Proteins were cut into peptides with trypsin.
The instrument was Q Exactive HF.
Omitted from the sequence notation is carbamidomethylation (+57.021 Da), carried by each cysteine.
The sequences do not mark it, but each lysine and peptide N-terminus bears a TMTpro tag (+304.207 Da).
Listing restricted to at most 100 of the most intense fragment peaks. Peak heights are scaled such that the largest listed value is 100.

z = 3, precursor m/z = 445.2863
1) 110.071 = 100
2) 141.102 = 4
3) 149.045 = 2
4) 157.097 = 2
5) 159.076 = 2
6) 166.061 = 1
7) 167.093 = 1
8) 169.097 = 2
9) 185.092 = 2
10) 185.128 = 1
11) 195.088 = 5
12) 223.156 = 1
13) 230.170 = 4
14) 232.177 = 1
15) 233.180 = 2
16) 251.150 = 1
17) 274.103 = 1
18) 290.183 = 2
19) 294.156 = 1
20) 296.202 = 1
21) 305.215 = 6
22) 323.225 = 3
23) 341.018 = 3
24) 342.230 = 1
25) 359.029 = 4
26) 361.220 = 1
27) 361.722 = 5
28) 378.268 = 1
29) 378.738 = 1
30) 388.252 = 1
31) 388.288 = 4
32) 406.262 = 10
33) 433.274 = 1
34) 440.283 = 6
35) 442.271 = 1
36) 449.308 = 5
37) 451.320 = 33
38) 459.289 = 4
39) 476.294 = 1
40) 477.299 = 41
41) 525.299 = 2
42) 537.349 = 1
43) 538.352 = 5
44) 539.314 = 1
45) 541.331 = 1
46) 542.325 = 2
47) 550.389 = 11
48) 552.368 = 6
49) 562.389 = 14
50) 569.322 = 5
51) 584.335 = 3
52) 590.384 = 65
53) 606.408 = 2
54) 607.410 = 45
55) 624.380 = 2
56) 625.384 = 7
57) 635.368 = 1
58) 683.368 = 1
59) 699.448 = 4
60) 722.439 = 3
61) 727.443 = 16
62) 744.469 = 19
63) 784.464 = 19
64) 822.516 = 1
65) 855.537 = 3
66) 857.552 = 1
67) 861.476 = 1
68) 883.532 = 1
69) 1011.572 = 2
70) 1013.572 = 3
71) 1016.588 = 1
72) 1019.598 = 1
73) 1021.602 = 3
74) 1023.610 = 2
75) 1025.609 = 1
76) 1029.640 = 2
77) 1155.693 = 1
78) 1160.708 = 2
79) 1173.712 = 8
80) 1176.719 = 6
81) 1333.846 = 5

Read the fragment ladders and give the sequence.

Precursor (3+) at m/z 445.2863: neutral mass 1332.837 Da.

y series, C-terminal residue first, counted from water plus a proton (19.018):
y1 451.320: +432.302 = K(+304.21)
y2 550.389: +99.069 = V
y3 607.410: +57.021 = G
y4 744.469: +137.059 = H
y5 857.552: +113.083 = L/I
Mass difference, last y ion to MH+: 476.29 = a gap (could be A + T, after taking off the terminal +304.21, in either order)

b ladder, starting at 1.007 for a proton, read from the N-terminus:
b1 406.262: +405.255 = T with the terminal +304.21
b2 477.299: +71.037 = A
b3 590.384: +113.085 = L/I
b4 727.443: +137.059 = H
b5 784.464: +57.021 = G
b6 883.532: +99.068 = V
Gap from the last b ion to MH+ - H2O: 432.30 = K(+304.21)

Sequence matched: TALHGVK (theoretical mass 1332.837 Da). The ladders do not distinguish L from I.

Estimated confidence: 0.99
Assignments:
immonium H 110.07
b3 590.38
y3 607.41
b2 477.30
y1 451.32
y4 744.47
b5 784.46
b4 727.44
a3 562.39
y2 550.39
b1 406.26
intact tag 305.22
internal-HG 195.09
precursor 1333.85
a2 449.31
b2-H2O 459.29
a4 699.45
a6 855.54
internal-GV 157.10
internal-HGV 294.16
b6 883.53
internal-HG-CO 167.09
internal-LH 251.15
internal-LH-CO 223.16
internal-AL 185.13
b6++ 442.27
y5 857.55
a1 378.27